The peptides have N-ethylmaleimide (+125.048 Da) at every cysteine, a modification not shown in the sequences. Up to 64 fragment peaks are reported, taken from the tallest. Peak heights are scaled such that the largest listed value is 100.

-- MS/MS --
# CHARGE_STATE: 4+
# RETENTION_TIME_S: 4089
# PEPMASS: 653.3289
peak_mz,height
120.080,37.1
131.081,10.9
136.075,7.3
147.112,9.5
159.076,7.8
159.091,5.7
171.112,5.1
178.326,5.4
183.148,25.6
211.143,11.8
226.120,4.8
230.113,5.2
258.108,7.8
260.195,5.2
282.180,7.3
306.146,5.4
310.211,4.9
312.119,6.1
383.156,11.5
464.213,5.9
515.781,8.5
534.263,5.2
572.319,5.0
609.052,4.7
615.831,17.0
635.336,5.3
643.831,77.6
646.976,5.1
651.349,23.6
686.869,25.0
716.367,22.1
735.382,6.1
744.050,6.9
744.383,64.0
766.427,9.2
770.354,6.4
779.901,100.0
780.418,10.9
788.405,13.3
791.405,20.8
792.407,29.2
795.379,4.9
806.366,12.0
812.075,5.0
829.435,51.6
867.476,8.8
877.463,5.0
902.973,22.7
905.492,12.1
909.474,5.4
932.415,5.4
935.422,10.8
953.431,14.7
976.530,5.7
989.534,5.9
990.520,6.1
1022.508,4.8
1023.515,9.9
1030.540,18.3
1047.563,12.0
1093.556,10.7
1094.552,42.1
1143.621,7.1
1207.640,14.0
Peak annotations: 120.080 = imm. F; 131.081 = a2; 136.075 = imm. Y; 147.112 = y1; 159.076 = b2; 171.112 = int. VA; 230.113 = int. AAS; 258.108 = int. ADA; 306.146 = b3; 464.213 = b5; 572.319 = y10 2+; 615.831 = y11 2+; 651.349 = y12 2+; 686.869 = y13 2+; 716.367 = y21 3+; 735.382 = y14-H2O 2+; 744.383 = y14 2+; 766.427 = y7; 779.901 = y15 2+; 806.366 = b9; 829.435 = y16 2+; 867.476 = y8; 902.973 = y17 2+; 935.422 = b10-H2O; 953.431 = b10; 1030.540 = y9; 1143.621 = y10
Assignment: SAFGTPSSAFVADAASIYTGTAHRPK (99%)
PTMs: none
Molecular formula: C116H176N32O37
Monoisotopic mass: 2609.2874 Da
Bond coverage: 15 of 25
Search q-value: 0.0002
Precursor neutral mass: 2609.286 Da
Stretches of unproven order: S1-A2, G4-T5, P6-A9, G20-P25

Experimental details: The study covers Yarrowia lipolytica and Rhodotorula toruloides. Proteins were digested with trypsin. Ions fragmented via HCD.